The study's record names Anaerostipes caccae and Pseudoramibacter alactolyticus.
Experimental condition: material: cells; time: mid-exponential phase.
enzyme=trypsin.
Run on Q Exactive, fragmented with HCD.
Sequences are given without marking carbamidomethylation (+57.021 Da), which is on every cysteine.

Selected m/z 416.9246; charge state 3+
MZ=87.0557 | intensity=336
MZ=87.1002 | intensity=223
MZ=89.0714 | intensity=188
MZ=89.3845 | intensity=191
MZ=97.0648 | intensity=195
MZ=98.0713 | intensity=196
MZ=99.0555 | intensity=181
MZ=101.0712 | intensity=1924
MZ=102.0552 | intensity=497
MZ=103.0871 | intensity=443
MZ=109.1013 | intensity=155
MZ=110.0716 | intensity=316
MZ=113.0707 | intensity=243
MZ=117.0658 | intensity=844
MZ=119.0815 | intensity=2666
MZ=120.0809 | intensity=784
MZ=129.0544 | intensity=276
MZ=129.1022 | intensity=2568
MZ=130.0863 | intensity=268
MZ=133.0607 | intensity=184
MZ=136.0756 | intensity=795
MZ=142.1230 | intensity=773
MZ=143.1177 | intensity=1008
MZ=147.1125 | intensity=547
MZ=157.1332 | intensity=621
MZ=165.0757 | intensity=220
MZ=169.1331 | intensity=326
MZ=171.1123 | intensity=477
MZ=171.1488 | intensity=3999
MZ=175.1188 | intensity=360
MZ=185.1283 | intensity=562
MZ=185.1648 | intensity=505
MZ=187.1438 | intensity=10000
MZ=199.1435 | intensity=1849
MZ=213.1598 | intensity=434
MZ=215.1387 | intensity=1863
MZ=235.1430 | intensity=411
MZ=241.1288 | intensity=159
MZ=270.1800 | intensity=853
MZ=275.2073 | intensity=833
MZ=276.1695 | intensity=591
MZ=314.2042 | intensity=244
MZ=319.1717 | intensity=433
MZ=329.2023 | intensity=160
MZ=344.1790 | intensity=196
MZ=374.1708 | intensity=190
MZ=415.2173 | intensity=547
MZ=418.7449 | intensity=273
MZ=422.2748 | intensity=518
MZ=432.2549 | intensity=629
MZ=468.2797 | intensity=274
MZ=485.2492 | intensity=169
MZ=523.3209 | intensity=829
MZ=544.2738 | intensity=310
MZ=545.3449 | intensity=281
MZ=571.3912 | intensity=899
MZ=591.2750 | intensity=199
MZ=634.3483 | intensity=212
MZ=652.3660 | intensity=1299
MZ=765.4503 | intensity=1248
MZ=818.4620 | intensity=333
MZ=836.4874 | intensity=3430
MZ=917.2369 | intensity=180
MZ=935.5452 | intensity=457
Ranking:
1. TIVVAIETFKK - almost certain
Monoisotopic mass: 1247.7489 Da; Precursor error: +2.4 ppm; Share of listed intensity explained: 71%; From protein: Small ribosomal subunit protein uS17 (rpsQ, E6MHL7); Position in protein: 21-31; Residues whose order the peaks leave open: T1-I2
Fragment annotation:
MZ=87.0557 | intensity=336 | ann=?
MZ=87.1002 | intensity=223 | ann=?
MZ=89.0714 | intensity=188 | ann=?
MZ=89.3845 | intensity=191 | ann=?
MZ=97.0648 | intensity=195 | ann=?
MZ=98.0713 | intensity=196 | ann=?
MZ=99.0555 | intensity=181 | ann=?
MZ=101.0712 | intensity=1924 | ann=?
MZ=102.0552 | intensity=497 | ann=Imm-E
MZ=103.0871 | intensity=443 | ann=?
MZ=109.1013 | intensity=155 | ann=?
MZ=110.0716 | intensity=316 | ann=?
MZ=113.0707 | intensity=243 | ann=?
MZ=117.0658 | intensity=844 | ann=?
MZ=119.0815 | intensity=2666 | ann=?
MZ=120.0809 | intensity=784 | ann=Imm-F
MZ=129.0544 | intensity=276 | ann=?
MZ=129.1022 | intensity=2568 | ann=y1-H2O
MZ=130.0863 | intensity=268 | ann=y1-NH3
MZ=133.0607 | intensity=184 | ann=?
MZ=136.0756 | intensity=795 | ann=?
MZ=142.1230 | intensity=773 | ann=?
MZ=143.1177 | intensity=1008 | ann=int. VA-CO
MZ=147.1125 | intensity=547 | ann=y1
MZ=157.1332 | intensity=621 | ann=int. AI-CO
MZ=165.0757 | intensity=220 | ann=?
MZ=169.1331 | intensity=326 | ann=?
MZ=171.1123 | intensity=477 | ann=int. VA
MZ=171.1488 | intensity=3999 | ann=int. VV-CO
MZ=175.1188 | intensity=360 | ann=?
MZ=185.1283 | intensity=562 | ann=int. AI
MZ=185.1648 | intensity=505 | ann=int. IV-CO
MZ=187.1438 | intensity=10000 | ann=a2
MZ=199.1435 | intensity=1849 | ann=int. VV
MZ=213.1598 | intensity=434 | ann=int. IV
MZ=215.1387 | intensity=1863 | ann=b2
MZ=235.1430 | intensity=411 | ann=?
MZ=241.1288 | intensity=159 | ann=?
MZ=270.1800 | intensity=853 | ann=int. VVA
MZ=275.2073 | intensity=833 | ann=y2
MZ=276.1695 | intensity=591 | ann=int. FK
MZ=314.2042 | intensity=244 | ann=b3
MZ=319.1717 | intensity=433 | ann=?
MZ=329.2023 | intensity=160 | ann=?
MZ=344.1790 | intensity=196 | ann=int. IET
MZ=374.1708 | intensity=190 | ann=?
MZ=415.2173 | intensity=547 | ann=int. AIET
MZ=418.7449 | intensity=273 | ann=y7++
MZ=422.2748 | intensity=518 | ann=y3
MZ=432.2549 | intensity=629 | ann=?
MZ=468.2797 | intensity=274 | ann=y8++
MZ=485.2492 | intensity=169 | ann=?
MZ=523.3209 | intensity=829 | ann=y4
MZ=544.2738 | intensity=310 | ann=?
MZ=545.3449 | intensity=281 | ann=?
MZ=571.3912 | intensity=899 | ann=?
MZ=591.2750 | intensity=199 | ann=?
MZ=634.3483 | intensity=212 | ann=y5-H2O
MZ=652.3660 | intensity=1299 | ann=y5
MZ=765.4503 | intensity=1248 | ann=y6
MZ=818.4620 | intensity=333 | ann=?
MZ=836.4874 | intensity=3430 | ann=y7
MZ=917.2369 | intensity=180 | ann=?
MZ=935.5452 | intensity=457 | ann=y8